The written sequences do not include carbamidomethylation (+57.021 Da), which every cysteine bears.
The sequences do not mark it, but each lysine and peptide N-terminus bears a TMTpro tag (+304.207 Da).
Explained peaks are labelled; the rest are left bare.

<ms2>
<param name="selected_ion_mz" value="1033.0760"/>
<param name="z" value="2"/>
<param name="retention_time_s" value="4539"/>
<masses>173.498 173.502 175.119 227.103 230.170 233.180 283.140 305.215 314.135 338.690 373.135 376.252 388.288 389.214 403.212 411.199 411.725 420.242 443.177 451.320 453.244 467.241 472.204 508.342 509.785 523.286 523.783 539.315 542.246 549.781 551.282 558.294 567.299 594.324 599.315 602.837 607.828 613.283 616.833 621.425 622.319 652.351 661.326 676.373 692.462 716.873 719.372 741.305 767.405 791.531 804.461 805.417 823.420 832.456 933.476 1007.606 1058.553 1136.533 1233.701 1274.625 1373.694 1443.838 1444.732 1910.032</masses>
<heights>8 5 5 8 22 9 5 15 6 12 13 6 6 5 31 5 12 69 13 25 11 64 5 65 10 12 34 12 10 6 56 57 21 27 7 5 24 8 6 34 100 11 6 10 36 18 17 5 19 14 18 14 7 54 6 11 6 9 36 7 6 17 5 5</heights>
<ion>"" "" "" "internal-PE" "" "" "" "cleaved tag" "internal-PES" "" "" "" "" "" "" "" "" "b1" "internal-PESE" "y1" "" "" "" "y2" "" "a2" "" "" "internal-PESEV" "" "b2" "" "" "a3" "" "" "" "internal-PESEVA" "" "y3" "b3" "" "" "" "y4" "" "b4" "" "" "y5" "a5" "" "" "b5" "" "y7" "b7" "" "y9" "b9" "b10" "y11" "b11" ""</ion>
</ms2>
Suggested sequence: DMAPLPESEVALGK, probability 99%
Modifications: only the fixed ones
Molecular formula: C79[13C]14H155N17[15N]4O28S
Monoisotopic mass: 2064.1422 Da
Precursor error: -2.3 ppm
Share of listed intensity explained: 57%
Organism: Rattus norvegicus
Neutral mass: 2064.137 Da
Residues whose order the peaks leave open: P6-E7, S8-E9

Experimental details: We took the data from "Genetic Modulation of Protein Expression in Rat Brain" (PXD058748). The sample was obtained from Rattus norvegicus. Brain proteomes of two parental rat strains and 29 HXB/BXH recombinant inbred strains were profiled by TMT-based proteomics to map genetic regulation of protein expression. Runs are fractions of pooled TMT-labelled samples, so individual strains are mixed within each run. Proteins were cut into peptides with trypsin. Acquisition: HCD on Orbitrap Fusion.